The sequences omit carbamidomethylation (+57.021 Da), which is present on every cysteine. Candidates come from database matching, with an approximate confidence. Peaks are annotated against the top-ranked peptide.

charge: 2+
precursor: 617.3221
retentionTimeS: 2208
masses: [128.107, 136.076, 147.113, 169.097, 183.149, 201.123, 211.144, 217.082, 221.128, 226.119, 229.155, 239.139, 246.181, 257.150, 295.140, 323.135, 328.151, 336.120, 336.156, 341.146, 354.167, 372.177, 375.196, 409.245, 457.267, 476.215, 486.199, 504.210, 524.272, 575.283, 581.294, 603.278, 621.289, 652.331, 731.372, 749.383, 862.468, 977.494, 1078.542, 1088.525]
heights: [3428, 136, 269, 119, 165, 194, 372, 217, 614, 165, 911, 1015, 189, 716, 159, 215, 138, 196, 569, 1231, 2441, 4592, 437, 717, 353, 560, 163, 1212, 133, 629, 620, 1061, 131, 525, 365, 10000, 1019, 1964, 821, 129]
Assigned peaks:
mz,ion
147.11,y1 +K
246.18,y2 +V
409.25,y3 +Y
524.27,y4 +D
581.29,y5 +G
652.33,y6 +A
749.38,y7 +P
375.20,y7++
862.47,y8 +I
977.49,y9 +D
1078.54,y10 +T
257.15,b2 +[Acetyl]-LT
372.18,b3 +D
731.37,y7-H2O
239.14,b2-H2O
354.17,b3-H2O
128.11,a1
229.16,a2
169.10,int(PA)
183.15,int(IP-CO)
211.14,int(IP)
217.08,int(TD)
226.12,int(PAG)
336.12,int(GDY)
341.15,int(PAGD)
504.21,int(PAGDY)
603.28,int(PAGDYV)
136.08,imm Y
Peptide call: [Acetyl]-LTDIPAGDYVK
Match confidence: 0.90
Other possibilities: none
Mods: acetylation on the N-terminus; Chemical formula: C56H88N12O19; Calculated monoisotopic mass: 1232.6289 Da; Species: Flavobacterium johnsoniae; Measured neutral mass: 1232.630 Da; Order not fixed by the main ion series: none

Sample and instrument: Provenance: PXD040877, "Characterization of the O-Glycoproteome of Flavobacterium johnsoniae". The sample analysed here came from Flavobacterium johnsoniae UW101. Proteins were proteolysed with trypsin. MS used: Orbitrap Fusion Lumos.